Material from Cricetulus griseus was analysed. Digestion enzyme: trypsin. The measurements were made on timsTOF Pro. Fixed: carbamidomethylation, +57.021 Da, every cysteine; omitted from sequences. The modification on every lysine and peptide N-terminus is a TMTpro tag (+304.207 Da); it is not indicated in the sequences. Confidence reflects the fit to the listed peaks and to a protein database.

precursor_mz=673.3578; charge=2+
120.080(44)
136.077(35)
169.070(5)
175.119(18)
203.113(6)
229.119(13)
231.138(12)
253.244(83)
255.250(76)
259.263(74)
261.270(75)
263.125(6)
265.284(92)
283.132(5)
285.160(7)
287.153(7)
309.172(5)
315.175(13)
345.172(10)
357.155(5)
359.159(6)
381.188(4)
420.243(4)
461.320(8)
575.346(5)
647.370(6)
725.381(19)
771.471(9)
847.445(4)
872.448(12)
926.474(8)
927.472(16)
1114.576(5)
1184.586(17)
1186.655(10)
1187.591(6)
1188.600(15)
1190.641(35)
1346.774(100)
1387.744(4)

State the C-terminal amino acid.
R, that is, arginine.

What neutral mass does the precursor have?
1344.701 Da, which is the difference m/z − 1.00728 multiplied by 2.

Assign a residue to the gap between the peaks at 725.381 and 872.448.
The separation is 147.067, consistent with phenylalanine (F) at residue mass 147.068.

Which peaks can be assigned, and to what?
y1 +R	175.119
y8	926.474
b1 +D	420.243
b4 +YAA	725.381
b5 +F	872.448
b7 +IE	1114.576
immonium F	120.080
immonium Y	136.077

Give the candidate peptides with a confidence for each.
DYAAFIEGR, almost certain

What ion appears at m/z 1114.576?
m/z 1114.576: b7, the first 7 residues (DYAAFIE), charge 1+.

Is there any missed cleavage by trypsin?
The peptide contains none.

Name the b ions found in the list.
b1, b4, b5 and b7.

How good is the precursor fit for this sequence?
By calculation the m/z is 673.3572, which means an error of +0.9 ppm.